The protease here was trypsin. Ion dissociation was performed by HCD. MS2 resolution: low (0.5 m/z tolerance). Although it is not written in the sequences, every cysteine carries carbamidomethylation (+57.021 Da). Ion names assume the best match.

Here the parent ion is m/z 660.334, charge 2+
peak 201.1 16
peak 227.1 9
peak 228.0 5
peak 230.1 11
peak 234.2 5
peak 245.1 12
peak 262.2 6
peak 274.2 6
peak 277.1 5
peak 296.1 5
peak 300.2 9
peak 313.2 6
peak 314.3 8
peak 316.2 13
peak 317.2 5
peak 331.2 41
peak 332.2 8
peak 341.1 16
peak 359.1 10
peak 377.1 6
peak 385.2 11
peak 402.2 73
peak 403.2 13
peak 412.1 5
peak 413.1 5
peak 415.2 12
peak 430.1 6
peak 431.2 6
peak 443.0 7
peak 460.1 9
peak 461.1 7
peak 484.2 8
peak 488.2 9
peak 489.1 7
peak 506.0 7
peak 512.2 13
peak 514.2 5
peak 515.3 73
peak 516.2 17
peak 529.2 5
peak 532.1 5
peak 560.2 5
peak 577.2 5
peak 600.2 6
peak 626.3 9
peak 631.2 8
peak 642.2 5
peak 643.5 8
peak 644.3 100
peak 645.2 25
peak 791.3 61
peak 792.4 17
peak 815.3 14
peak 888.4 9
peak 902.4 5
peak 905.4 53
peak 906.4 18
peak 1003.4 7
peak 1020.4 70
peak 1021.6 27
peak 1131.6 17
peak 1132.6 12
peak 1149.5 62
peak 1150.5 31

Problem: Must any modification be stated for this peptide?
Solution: The answer is no.

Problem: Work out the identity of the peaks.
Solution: 274.2 is y2+ +VR | 331.2 is y3+ +G | 402.2 is y4+ +A | 515.3 is y5+ +I | 644.3 is y6+ +E | 791.3 is y7+ +F | 905.4 is y8+ +N | 1020.4 is y9+ +D | 1149.5 is y10+ +E | 300.2 is b3+ +VAE | 415.2 is b4+ +D | 529.2 is b5+ +N | 313.2 is y3-H2O+ | 385.2 is y4-NH3+ | 626.3 is y6-H2O+ | 888.4 is y8-NH3+ | 1003.4 is y9-NH3+ | 1131.6 is y10-H2O+ | 512.2 is b5-NH3+ | 403.2 is y4+ isotope | 516.2 is y5+ isotope | 645.2 is y6+ isotope | 792.4 is y7+ isotope | 906.4 is y8+ isotope | 1021.6 is y9+ isotope | 1132.6 is y10-H2O+ isotope | 1150.5 is y10+ isotope

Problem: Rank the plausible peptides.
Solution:
* VAEDNFEIAGVR	99%